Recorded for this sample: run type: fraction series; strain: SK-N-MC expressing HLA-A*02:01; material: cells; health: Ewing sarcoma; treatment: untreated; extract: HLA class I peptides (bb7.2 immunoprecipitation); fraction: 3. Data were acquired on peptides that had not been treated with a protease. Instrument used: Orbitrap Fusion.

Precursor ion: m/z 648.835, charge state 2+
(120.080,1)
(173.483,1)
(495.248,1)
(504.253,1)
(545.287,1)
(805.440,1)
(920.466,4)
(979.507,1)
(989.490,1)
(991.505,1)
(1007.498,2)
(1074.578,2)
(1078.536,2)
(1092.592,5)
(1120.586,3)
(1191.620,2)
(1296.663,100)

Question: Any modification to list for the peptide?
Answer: No.

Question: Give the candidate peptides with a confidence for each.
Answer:
1) RMKEFLDSLAS 99%

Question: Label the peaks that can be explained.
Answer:
1296.663	parent
1092.592	a9
920.466	b7
1120.586	b9
1007.498	b8
1191.620	b10
989.490	b8-18
805.440	b6
991.505	y9-18
545.287	b4
979.507	a8
495.248	b8-18^2
120.080	imm(F)
504.253	b8^2

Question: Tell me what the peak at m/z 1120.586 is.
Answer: At m/z 1120.586 the ion is b9, which denotes the first 9 residues (RMKEFLDSL), charge 1+.